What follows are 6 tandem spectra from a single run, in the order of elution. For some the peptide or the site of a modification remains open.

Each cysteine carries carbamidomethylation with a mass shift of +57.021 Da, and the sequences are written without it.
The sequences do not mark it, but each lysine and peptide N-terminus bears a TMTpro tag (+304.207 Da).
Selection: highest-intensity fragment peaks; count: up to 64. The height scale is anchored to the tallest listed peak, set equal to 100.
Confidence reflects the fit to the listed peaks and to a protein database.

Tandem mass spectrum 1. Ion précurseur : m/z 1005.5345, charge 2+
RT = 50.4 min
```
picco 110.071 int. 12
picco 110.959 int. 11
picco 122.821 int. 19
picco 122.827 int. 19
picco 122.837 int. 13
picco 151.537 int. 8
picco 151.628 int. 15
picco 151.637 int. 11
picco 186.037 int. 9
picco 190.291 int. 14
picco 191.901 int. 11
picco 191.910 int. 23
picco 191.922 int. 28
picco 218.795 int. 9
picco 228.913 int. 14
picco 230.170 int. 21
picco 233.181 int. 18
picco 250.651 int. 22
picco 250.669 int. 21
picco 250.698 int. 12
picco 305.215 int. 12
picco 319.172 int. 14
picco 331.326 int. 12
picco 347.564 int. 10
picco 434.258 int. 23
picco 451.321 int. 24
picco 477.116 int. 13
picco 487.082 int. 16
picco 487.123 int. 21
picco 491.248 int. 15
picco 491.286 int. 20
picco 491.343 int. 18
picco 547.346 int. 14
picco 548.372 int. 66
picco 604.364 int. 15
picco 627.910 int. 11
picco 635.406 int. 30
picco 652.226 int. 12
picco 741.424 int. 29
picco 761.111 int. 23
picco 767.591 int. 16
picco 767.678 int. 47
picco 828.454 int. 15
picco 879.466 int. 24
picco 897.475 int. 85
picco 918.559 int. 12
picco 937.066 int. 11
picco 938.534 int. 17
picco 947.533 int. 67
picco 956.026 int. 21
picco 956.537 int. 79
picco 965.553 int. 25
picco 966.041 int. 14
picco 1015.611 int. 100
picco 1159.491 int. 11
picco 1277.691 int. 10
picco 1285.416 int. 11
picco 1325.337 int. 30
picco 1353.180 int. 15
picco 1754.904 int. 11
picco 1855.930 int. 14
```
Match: EIGHSS(+79.97)PPSVSPK [almost certain]
PTMs: phosphorylation on S6
Peak assignments: 110.071 -> imm H, 305.215 -> cleaved tag, 434.258 -> b(1), 451.321 -> y(1), 547.346 -> b(2), 548.372 -> y(2), 604.364 -> b(3), 635.406 -> y(3), 741.424 -> b(4), 828.454 -> b(5), 897.475 -> b(6)-H3PO4, 918.559 -> y(6), 956.537 -> parent-H3PO4^2, 1015.611 -> y(7), 1277.691 -> b(10)-H3PO4

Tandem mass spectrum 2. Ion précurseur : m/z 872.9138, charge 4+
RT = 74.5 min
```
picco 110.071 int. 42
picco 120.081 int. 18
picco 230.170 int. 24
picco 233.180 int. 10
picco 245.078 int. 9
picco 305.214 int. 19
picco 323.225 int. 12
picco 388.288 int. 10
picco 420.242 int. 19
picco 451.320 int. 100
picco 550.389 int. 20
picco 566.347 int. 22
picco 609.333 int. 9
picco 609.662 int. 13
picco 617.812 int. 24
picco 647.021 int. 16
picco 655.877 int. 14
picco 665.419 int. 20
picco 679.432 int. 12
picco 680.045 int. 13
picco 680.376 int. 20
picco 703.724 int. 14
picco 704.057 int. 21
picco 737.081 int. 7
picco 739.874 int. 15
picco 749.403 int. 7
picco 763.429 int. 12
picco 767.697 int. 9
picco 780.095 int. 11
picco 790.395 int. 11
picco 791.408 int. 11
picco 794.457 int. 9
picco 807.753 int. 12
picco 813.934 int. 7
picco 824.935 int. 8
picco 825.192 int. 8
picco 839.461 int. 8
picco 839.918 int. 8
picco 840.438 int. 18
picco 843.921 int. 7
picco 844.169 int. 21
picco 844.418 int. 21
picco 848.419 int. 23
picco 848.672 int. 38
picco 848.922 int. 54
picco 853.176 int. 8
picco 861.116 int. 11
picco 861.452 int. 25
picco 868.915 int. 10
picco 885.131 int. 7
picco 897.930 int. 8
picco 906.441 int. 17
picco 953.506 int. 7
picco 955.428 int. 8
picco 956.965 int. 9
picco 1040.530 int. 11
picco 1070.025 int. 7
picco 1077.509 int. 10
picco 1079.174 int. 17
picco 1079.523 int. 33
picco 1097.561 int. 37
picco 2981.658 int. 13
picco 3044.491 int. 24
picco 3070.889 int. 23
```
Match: DSLEKESS(+79.97)DDDTPFHGSNCLDK [about even]; else DSLEKES(+79.97)SDDDTPFHGSNCLDK [about even]
The doubt is over which residue is modified.
Peak assignments, taking the likeliest candidate: 110.071 -> imm H, 120.081 -> imm F, 305.214 -> cleaved tag, 420.242 -> b(1), 451.320 -> y(1), 566.347 -> y(2), 617.812 -> y(8)^2, 655.877 -> b(6)^2, 679.432 -> y(3), 739.874 -> y(10)^2, 749.403 -> b(4), 790.395 -> y(11)^2, 839.461 -> y(4), 848.419 -> parent-H3PO4^4, 848.672 -> parent-H3PO4^4 M+1, 848.922 -> parent-H3PO4^4 M+2, 906.441 -> b(11)-H3PO4^2, 953.506 -> y(5), 955.428 -> b(11)^2, 956.965 -> b(12)-H3PO4^2, 1040.530 -> y(6), 1097.561 -> y(7)

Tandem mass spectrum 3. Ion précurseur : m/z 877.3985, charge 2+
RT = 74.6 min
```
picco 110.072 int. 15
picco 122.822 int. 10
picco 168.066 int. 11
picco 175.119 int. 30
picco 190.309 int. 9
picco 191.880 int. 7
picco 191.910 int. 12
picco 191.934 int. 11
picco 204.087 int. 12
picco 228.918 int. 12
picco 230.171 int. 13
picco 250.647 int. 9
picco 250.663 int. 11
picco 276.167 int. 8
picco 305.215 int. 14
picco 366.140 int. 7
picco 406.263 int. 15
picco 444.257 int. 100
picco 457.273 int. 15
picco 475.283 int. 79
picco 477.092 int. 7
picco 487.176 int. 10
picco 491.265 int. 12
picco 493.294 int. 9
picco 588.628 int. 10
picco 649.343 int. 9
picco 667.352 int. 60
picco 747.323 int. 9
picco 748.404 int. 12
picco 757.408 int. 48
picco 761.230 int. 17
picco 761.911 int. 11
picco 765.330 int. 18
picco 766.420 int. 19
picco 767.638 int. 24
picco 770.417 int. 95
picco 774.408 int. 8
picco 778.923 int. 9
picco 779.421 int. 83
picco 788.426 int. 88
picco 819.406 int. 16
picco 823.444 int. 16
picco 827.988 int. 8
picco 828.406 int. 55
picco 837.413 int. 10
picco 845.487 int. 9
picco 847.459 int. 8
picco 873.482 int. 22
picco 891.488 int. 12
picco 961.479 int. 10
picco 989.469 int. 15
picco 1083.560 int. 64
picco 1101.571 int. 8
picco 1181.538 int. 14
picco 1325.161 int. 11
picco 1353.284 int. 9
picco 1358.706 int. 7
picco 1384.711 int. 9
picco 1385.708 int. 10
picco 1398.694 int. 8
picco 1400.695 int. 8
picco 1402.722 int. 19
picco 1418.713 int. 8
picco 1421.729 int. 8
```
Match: TS(+79.97)PYGVPGS(+79.97)PATR [almost certain]
PTMs: phosphorylation on S2 and phosphorylation on S9
Peak assignments: 175.119 -> y(1), 276.167 -> y(2), 305.215 -> cleaved tag, 406.263 -> b(1), 444.257 -> y(4), 475.283 -> b(2)-H3PO4, 667.352 -> y(7)-H3PO4, 747.323 -> y(7)-H2O, 765.330 -> y(7), 766.420 -> y(8)-H3PO4, 823.444 -> y(9)-H3PO4, 828.406 -> parent-H3PO4^2, 891.488 -> b(6)-H3PO4, 961.479 -> a(6), 989.469 -> b(6), 1083.560 -> y(11)-H3PO4, 1181.538 -> y(11)

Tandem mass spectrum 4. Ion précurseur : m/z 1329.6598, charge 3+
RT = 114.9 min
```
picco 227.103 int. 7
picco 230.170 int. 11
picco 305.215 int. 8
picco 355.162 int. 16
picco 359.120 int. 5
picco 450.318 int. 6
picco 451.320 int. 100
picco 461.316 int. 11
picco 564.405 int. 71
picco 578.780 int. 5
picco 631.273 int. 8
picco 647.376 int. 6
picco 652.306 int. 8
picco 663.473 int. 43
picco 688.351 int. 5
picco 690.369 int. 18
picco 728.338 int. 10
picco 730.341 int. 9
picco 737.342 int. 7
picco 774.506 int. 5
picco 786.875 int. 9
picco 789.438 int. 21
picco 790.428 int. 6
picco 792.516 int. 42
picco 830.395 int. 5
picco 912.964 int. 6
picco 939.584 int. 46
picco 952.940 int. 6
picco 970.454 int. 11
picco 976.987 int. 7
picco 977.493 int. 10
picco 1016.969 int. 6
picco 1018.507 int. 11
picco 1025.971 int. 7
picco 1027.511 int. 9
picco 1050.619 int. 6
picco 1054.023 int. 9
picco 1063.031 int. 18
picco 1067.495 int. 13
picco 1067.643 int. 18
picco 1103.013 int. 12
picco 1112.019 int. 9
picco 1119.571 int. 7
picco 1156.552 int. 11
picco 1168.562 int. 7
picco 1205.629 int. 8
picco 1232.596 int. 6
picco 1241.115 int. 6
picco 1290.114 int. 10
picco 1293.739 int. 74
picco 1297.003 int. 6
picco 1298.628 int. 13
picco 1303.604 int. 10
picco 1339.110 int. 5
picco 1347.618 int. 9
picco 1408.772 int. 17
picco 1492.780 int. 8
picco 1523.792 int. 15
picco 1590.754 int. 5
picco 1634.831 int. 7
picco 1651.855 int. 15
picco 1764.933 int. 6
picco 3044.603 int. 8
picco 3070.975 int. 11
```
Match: RCS(+79.97)VTSVESTVSSGTQTAIQDDPEQFEVIK [highly likely]; else RCSVT(+79.97)SVESTVSSGTQTAIQDDPEQFEVIK [less likely]
The doubt is over which residue is modified.
PTMs: phosphorylation on S3
Peak assignments, taking the likeliest candidate: 227.103 -> PE internal, 305.215 -> cleaved tag, 355.162 -> PEQ internal, 359.120 -> QDD internal, 451.320 -> y(1), 461.316 -> b(1), 564.405 -> y(2), 578.780 -> b(7)-H2O^2, 631.273 -> PEQFE internal, 647.376 -> y(8)^2, 652.306 -> b(8)^2, 663.473 -> y(3), 690.369 -> b(3)-H3PO4, 730.341 -> PEQFEV internal, 737.342 -> b(10)-H2O^2, 774.506 -> y(4)-H2O, 786.875 -> b(11)-H2O^2, 789.438 -> b(4)-H3PO4, 792.516 -> y(4), 830.395 -> b(12)-H2O^2, 912.964 -> b(15)-H3PO4^2, 939.584 -> y(5), 952.940 -> b(15)-H2O^2, 970.454 -> b(5)-H2O, 976.987 -> b(16)-H3PO4^2, 977.493 -> b(16)-H3PO4^2 M+1, 1016.969 -> b(16)-H2O^2, 1025.971 -> b(16)^2, 1027.511 -> b(17)-H3PO4^2, 1050.619 -> y(6)-NH3, 1063.031 -> b(18)-H3PO4^2, 1067.495 -> b(17)-H2O^2, 1067.643 -> y(6), 1103.013 -> b(18)-H2O^2, 1112.019 -> b(18)^2, 1119.571 -> b(19)-H3PO4^2, 1156.552 -> b(7)-H2O, 1168.562 -> b(19)^2, 1205.629 -> b(8)-H3PO4, 1232.596 -> b(20)^2, 1241.115 -> b(21)-H3PO4^2, 1290.114 -> b(21)^2, 1293.739 -> y(8), 1297.003 -> parent-H3PO4^3, 1298.628 -> b(22)-H3PO4^2, 1303.604 -> b(8), 1339.110 -> b(22)-NH3^2, 1347.618 -> b(22)^2, 1408.772 -> y(9), 1492.780 -> b(11)-H3PO4, 1523.792 -> y(10), 1590.754 -> b(11), 1634.831 -> y(11)-NH3, 1651.855 -> y(11), 1764.933 -> y(12)

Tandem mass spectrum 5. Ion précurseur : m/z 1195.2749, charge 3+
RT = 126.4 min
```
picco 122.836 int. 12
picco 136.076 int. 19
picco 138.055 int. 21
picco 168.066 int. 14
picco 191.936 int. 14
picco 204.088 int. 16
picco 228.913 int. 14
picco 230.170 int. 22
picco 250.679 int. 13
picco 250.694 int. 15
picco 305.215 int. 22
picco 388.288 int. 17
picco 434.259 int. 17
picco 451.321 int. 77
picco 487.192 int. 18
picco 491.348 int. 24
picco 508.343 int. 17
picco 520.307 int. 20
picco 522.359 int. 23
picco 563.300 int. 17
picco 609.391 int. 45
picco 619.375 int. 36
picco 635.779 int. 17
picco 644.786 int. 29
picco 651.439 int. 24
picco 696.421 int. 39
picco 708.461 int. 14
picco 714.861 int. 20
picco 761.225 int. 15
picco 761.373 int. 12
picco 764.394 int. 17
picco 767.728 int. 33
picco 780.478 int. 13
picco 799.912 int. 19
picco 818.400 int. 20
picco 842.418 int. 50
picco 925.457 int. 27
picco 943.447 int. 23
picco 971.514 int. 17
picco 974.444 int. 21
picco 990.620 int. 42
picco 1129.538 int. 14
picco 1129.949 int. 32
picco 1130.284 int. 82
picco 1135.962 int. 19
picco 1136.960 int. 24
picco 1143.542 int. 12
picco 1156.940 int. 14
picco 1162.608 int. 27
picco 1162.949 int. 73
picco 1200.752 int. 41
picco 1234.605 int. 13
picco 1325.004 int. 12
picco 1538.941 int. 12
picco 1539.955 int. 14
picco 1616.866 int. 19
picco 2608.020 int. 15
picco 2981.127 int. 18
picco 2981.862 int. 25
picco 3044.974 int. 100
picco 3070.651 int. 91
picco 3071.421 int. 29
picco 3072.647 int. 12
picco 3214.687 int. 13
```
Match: EEHQDISSLDRS(+79.97)PS(+79.97)PQLPLPIESIK [more likely than not]; else EEHQDIS(+79.97)SLDRSPS(+79.97)PQLPLPIESIK [less likely]
The doubt is over which residue is modified.
Peak assignments, taking the likeliest candidate: 305.215 -> cleaved tag, 434.259 -> b(1), 451.321 -> y(1), 563.300 -> b(2), 651.439 -> y(3), 780.478 -> y(4), 842.418 -> b(12)-H3PO4^2, 943.447 -> b(5), 974.444 -> b(14)-H3PO4^2, 990.620 -> y(6), 1162.608 -> parent-H3PO4^3, 1162.949 -> parent-H3PO4^3 M+1, 1200.752 -> y(8), 1538.941 -> y(11), 1539.955 -> y(11) M+1

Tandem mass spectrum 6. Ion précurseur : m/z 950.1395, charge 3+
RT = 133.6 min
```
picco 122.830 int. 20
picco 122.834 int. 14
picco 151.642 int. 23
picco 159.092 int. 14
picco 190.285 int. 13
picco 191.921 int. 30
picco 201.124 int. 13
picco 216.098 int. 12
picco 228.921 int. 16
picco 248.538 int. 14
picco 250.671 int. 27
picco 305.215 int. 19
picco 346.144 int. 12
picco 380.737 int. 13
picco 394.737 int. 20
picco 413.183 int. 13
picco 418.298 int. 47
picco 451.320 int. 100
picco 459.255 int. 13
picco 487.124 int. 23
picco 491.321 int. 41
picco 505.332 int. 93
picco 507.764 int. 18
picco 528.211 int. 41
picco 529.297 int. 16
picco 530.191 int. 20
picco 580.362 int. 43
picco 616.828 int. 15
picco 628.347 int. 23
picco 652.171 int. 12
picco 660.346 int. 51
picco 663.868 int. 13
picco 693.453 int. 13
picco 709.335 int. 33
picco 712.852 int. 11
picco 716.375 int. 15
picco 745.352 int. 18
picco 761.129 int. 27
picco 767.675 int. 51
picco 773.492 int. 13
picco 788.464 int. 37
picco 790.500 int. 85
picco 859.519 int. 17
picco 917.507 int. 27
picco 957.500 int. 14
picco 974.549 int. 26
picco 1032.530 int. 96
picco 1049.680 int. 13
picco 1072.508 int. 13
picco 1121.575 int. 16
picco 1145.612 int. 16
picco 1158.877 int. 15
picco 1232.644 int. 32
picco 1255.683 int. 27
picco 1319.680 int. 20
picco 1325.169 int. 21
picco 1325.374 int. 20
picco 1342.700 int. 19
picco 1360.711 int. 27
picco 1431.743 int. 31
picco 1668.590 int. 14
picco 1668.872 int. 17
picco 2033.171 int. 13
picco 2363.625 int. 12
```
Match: LSPWEDLSQAPTM(+15.99)DS(+79.97)PLEK [almost certain]
PTMs: oxidation on M13 and phosphorylation on S15
Peak assignments: 159.092 -> imm W, 201.124 -> LS internal, 216.098 -> SQ internal, 305.215 -> cleaved tag, 346.144 -> PTM(+15.99) internal, 413.183 -> PWE internal, 418.298 -> b(1), 451.320 -> y(1), 505.332 -> b(2), 528.211 -> PWED internal, 580.362 -> y(2), 660.346 -> y(9)-H3PO4^2, 693.453 -> y(3), 709.335 -> y(9)^2, 788.464 -> b(4), 790.500 -> y(4), 859.519 -> y(5)-H3PO4, 917.507 -> b(5), 957.500 -> y(5), 974.549 -> y(6)-H3PO4, 1032.530 -> b(6), 1121.575 -> y(7)-H3PO4, 1145.612 -> b(7), 1232.644 -> b(8), 1319.680 -> y(9)-H3PO4, 1342.700 -> b(9)-H2O, 1360.711 -> b(9), 1431.743 -> b(10)

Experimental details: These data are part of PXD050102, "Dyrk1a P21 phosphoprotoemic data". Sample source (organism): Mus musculus. Enzyme: trypsin. Instrument used: Orbitrap Fusion. Fragmentation used: HCD.